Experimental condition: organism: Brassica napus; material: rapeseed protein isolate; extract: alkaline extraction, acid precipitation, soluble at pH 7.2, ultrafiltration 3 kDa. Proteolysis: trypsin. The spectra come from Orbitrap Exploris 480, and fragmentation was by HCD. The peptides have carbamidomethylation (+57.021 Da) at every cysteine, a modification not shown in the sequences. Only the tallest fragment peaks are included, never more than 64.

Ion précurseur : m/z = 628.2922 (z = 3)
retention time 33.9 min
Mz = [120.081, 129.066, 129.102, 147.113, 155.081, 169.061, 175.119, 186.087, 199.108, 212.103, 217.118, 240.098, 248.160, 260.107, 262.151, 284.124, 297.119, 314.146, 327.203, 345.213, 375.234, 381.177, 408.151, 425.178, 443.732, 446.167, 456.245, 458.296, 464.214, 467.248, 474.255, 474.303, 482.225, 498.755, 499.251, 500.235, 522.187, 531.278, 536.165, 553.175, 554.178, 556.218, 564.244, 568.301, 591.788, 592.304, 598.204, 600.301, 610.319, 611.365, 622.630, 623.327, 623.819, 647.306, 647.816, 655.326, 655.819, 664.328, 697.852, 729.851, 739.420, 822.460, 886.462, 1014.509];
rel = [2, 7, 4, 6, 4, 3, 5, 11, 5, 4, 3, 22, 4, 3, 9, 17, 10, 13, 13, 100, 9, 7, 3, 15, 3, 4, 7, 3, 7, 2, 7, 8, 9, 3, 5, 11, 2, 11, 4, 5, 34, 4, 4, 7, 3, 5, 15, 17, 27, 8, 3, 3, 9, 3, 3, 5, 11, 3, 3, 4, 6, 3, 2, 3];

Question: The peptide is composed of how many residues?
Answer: Residues: 16.

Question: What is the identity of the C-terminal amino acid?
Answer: That is arginine (R).

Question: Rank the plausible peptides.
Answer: {"(-17.03)-QQGQMQGQQM(+15.99)QHVISR": "near certain, 99%"}

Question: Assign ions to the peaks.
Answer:
y1 175.119
a2 212.103
b2 240.098
y2 262.151
b3 297.119
internal-QGQ 314.146
y3 375.234
b4-NH3 408.151
b4 425.178
y7++ 443.732
y4 474.303
y8-H2O++ 498.755
y8-NH3++ 499.251
b5 556.218
y10-CH4SO++ 568.301
y10-NH3++ 591.788
y10++ 600.301
y5 611.365
y11-H2O++ 655.326
y11-NH3++ 655.819
y11++ 664.328
y12-CH4SO++ 697.852
y12++ 729.851
y6 739.420
y7-CH4SO 822.460
y7 886.462
y8 1014.509

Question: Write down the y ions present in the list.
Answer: y1, y2, y3, y4, y5, y6, y7, y8, y10, y11 and y12.

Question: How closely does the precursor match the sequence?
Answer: -1.4 ppm, based on a calculated m/z of 628.2931.

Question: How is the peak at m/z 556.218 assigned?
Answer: That peak, m/z 556.218, is b5: the first 5 residues (QQGQM), charge 1+.

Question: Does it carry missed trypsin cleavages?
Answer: No missed cleavages.